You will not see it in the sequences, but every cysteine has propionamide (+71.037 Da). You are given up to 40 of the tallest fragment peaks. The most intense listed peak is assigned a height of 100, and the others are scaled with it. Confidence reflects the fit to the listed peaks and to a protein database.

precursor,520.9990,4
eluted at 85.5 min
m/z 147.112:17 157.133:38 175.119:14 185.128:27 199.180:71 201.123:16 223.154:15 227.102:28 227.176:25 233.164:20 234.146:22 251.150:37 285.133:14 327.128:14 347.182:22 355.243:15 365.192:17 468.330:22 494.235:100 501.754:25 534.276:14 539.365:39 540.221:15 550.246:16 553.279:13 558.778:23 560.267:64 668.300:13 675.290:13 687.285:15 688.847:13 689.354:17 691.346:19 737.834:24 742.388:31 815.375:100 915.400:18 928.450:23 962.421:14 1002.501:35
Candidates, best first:
1. HLNEIDLFHCIDPNDSK (confidence 99%)
Modifications: only the fixed ones
Mass error: -0.7 ppm
Protein: Prostaglandin E synthase 3 (PTGES3, Q3ZBF7)
Position in protein: 49-65
Protein's organism: Bos taurus
Observed mass: 2079.967 Da
Order not shown by the fragments: H1-L2, D6-F8, C10-I11, P13-D15
Identified fragments: 147.112 (y(1)), 234.146 (y(2)), 560.267 (y(5)), 675.290 (y(6)), 962.421 (y(8)), 550.246 (y(9)++), 737.834 (y(12)++), 251.150 (b(2)), 365.192 (b(3)), 494.235 (b(4)), 347.182 (b(3)-H2O), 223.154 (a(2)), 327.128 (DPN internal), 540.221 (HCID internal)

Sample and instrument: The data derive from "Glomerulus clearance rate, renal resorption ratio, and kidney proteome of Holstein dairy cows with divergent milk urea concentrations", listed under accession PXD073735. The sample material stems from Bos taurus. Experimental condition: strain: German Holstein; material: kidney cortex and medulla; medium: total mixed ration, 15% crude protein. Enzyme: trypsin. The data come from Q Exactive HF.